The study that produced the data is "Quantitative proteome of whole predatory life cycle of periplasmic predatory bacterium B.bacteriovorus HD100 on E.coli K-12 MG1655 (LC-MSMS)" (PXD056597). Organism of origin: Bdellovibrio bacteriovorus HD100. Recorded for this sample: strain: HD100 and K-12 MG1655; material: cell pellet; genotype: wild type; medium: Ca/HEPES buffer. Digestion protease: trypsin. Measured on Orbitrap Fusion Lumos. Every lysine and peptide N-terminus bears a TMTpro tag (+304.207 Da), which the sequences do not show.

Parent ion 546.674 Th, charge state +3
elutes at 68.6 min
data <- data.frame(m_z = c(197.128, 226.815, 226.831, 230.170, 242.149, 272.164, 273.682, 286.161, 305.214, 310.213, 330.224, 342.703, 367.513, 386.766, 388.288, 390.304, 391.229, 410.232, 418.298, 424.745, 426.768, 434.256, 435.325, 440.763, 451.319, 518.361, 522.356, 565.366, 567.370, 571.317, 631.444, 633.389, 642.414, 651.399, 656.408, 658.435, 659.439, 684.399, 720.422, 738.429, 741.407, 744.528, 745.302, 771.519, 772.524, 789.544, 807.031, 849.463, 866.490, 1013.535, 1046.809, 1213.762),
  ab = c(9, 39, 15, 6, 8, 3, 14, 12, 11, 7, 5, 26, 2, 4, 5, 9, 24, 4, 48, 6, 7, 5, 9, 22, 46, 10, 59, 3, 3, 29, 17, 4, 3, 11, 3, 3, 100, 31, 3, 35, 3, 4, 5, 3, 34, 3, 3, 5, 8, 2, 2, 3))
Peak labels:
451.319 y1
522.356 y2
651.399 y3
738.429 y4
866.490 y5
418.298 b1
659.439 b3
772.524 b4
633.389 y3-H2O
720.422 y4-H2O
849.463 y5-NH3
424.745 y5-H2O²⁺
642.414 b3-NH3
390.304 a1
518.361 a2
631.444 a3
744.528 a4
242.149 internal QI
305.214 intact tag
Best match: IQILQSEAK, firm, 99%
Formula: C61[13C]14H130N14[15N]4O21
Monoisotopic mass: 1637.0009 Da
Bond coverage: 7 of 8
Species: Bdellovibrio bacteriovorus
Measured neutral mass: 1637.000 Da